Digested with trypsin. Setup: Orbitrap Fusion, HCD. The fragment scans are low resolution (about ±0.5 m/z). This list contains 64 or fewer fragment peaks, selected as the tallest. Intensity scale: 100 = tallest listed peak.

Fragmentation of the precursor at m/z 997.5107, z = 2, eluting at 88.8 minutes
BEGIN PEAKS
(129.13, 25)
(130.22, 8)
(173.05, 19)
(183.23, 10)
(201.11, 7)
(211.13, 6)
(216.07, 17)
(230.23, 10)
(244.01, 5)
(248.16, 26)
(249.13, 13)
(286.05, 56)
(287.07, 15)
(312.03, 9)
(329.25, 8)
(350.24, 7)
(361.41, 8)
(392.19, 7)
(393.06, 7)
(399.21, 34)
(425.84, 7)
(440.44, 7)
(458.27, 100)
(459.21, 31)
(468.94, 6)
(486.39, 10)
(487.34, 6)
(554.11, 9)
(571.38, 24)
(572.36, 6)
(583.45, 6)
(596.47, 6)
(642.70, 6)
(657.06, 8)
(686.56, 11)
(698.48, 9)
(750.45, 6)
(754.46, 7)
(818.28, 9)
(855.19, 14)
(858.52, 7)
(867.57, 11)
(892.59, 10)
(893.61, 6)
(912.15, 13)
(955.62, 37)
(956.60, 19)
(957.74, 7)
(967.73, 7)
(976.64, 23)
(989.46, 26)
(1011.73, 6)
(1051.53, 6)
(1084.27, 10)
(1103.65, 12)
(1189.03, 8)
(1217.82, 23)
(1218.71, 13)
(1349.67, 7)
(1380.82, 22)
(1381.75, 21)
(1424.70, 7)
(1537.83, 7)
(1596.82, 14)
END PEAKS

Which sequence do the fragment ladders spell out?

Neutral precursor mass: 1993.007 Da, from m/z 997.5107 at charge 2+.

y series, reading in from the C-terminus, initial value water plus a proton (19.018):
y2 248.16: +229.14 = a mass that would fit D + N, or K/Q + T
y3 361.41: +113.25 = L/I
y4 458.27: +96.86 = P
y5 571.38: +113.11 = L/I
y6 686.56: +115.18 = D
y8 858.52: +171.96 = a mass that would fit A + T, or D + G
y9 955.62: +97.10 = P
y11 1217.82: +262.20 = a mass that would fit D + F, or D + M(+15.99), or M + M, or V + Y
y12 1380.82: +163.00 = Y
Difference between MH+ and the last y ion: 613.19 = a gap, not read here

b ladder from the N-terminus, baseline proton = 1.007:
b? 173.05: +172.04 = a mass that would fit A + T, or D + G
b? 286.05: +113.00 = L/I
b? 399.21: +113.16 = L/I
b? 486.39: +87.18 = S
b? 892.59: +406.20 = a gap, not read here

Joining the ladders at b 486.39 and y 1380.82: 127.81 = K/Q
Joining the ladders at b 892.59 and y 1217.82: 115.39 = D
Joining the ladders at b 892.59 and y 955.62: 146.81 = F

Together the steps give [172.04 Da]LLS(K/Q)YDFP[171.96 Da]DLPL[229.14 Da], with each open stretch written as its mass. L stands for leucine or isoleucine, which have the same mass.

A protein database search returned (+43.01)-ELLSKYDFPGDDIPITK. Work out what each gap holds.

The gap of 172.04 is (+43.01)-E, calculated 172.048.
The gap of 171.96 is GD, calculated 172.048.
The gap of 229.14 is TK, calculated 229.143.
Whole peptide: calculated 1993.004 Da, measured 1993.007.

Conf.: 0.90
Matched peaks:
- 129.13: y1-H2O
- 173.05: b1
- 230.23: y2-H2O
- 248.16: y2
- 286.05: b2
- 361.41: y3
- 399.21: b3
- 440.44: y4-H2O
- 458.27: y4
- 459.21: y4 iso1
- 486.39: b4
- 571.38: y5
- 572.36: y5 iso1
- 596.47: b5-H2O
- 686.56: y6
- 855.19: y15++
- 858.52: y8
- 892.59: b7
- 893.61: b7 iso1
- 955.62: y9
- 956.60: y9 iso1
- 989.46: prec-NH3++
- 1217.82: y11
- 1218.71: y11 iso1
- 1380.82: y12
- 1381.75: y12 iso1